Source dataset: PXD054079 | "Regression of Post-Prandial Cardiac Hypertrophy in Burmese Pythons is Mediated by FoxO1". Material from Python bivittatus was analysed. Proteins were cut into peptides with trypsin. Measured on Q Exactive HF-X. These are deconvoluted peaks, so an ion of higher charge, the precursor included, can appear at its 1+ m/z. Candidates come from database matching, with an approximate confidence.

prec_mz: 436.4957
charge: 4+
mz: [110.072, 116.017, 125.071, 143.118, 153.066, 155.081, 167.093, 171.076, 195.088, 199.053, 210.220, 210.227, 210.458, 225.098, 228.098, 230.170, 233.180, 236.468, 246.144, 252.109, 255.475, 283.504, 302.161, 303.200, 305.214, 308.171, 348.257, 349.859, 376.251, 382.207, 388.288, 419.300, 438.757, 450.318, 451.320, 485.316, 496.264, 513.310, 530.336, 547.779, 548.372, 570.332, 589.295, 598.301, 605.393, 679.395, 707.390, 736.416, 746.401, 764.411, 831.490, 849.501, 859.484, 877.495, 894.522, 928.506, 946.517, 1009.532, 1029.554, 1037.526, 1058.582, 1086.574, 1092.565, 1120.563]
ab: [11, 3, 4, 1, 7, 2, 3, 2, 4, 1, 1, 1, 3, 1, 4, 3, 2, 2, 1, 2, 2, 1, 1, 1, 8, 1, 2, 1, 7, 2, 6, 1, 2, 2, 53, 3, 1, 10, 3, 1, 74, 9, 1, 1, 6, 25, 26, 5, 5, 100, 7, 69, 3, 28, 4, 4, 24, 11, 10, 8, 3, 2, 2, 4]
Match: [TMTpro]-AHGHGIC[Carbamidomethyl]TGPK[TMTpro]
Probability: 0.99
Alternative assignments: -
Modifications: a TMTpro tag on the N-terminus, carbamidomethylation on C7 and a TMTpro tag on K11
Calculated mass: 1741.9543 Da
Matched intensity: 81%
Bonds covered: 10 of 10
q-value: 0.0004
Observed mass: 1741.954 Da
Identified fragments: {"110.072": "immonium H", "155.081": "internal GP", "167.093": "internal HG-CO", "195.088": "internal HG", "236.468": "b4+++", "252.109": "internal GHG", "255.475": "b5+++", "303.200": "y3++", "305.214": "cleaved tag", "308.171": "internal HGI", "348.257": "a1+", "376.251": "b1+", "451.320": "y1+", "485.316": "a2+", "513.310": "b2+", "548.372": "y2+", "570.332": "b3+", "589.295": "b9-H2O++", "598.301": "b9++", "605.393": "y3+", "679.395": "a4+", "707.390": "b4+", "736.416": "a5+", "746.401": "b5-H2O+", "764.411": "b5+", "849.501": "a6+", "859.484": "b6-H2O+", "877.495": "b6+", "1009.532": "a7+", "1037.526": "b7+", "1120.563": "b8-H2O+"}